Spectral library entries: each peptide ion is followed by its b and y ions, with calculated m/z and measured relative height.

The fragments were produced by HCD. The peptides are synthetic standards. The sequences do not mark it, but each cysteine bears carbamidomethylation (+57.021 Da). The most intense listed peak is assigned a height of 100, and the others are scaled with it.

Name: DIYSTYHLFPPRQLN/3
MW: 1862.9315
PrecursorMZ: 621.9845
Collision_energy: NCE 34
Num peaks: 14
133.061 20 y1
229.118 37 b2
362.709 14 y6++
561.314 17 y9++
627.357 17 y5
642.846 3 y10++
693.370 6 y11++
724.410 100 y6
736.886 14 y12++
809.904 9 b13++
818.418 34 y13++
871.478 46 y7
984.562 23 y8
1121.621 9 y9

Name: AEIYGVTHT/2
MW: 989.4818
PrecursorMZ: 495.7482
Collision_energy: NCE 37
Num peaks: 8
120.066 72 y1
201.087 100 b2
257.124 68 y2
314.171 12 b3
358.172 40 y3
477.234 24 b4
514.262 47 y5
677.325 45 y6

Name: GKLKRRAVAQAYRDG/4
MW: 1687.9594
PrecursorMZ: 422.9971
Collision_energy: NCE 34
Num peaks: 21
186.124 8 b2
191.066 4 y2
255.619 3 y4++
270.852 2 b7+++
291.138 2 y5++
303.875 3 b8+++
327.554 12 b9+++
347.167 41 y3
370.240 10 b10+++
405.775 6 b7++
455.309 15 b8++
464.260 5 y12+++
490.827 56 b9++
501.955 37 y13+++
510.231 100 y4
544.653 3 y14+++
554.857 44 b10++
581.268 65 y5
590.375 6 b11++
671.907 2 b12++
709.326 2 y6

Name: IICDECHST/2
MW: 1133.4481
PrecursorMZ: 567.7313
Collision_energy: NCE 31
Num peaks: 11
120.066 4 y1
227.175 20 b2
344.156 21 y3
387.206 2 b3
454.647 11 y7++
504.187 13 y4
511.189 6 y8++
633.230 12 y5
748.257 23 y6
908.287 100 y7
1021.371 17 y8